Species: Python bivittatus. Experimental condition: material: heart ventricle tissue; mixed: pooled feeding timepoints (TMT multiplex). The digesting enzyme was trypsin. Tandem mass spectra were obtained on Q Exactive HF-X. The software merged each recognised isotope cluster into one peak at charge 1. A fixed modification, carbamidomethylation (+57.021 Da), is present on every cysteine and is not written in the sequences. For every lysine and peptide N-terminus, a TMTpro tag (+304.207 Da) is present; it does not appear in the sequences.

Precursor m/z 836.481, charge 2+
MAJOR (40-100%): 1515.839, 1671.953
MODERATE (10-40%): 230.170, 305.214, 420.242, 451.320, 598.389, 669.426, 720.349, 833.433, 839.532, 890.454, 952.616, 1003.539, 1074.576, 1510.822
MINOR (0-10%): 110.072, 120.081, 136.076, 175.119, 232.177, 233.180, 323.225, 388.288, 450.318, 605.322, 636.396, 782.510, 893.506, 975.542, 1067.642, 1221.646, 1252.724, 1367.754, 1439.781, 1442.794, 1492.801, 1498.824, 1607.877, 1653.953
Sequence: N[+0.9840]GQDLGIAFK (99%)
Modified residues: deamidation on N1
Chemical formula: C63[13C]14H124N14[15N]4O22
Matched intensity: 69%
Bonds covered: 8 of 9
Source protein: Heterogeneous nuclear ribonucleoprotein U (HNRNPU, A0A9F2QZT4)
Location: 395-404
Measured neutral mass: 1670.947 Da
Order taken from the database: G2-Q3
Annotated peaks: 120.081 -> F immonium; 305.214 -> intact tag; 420.242 -> b1; 451.320 -> y1; 598.389 -> y2; 605.322 -> b3; 669.426 -> y3; 720.349 -> b4; 782.510 -> y4; 833.433 -> b5; 839.532 -> y5; 890.454 -> b6; 952.616 -> y6; 975.542 -> a7; 1003.539 -> b7; 1067.642 -> y7; 1074.576 -> b8; 1221.646 -> b9; 1252.724 -> y9; 1671.953 -> precursor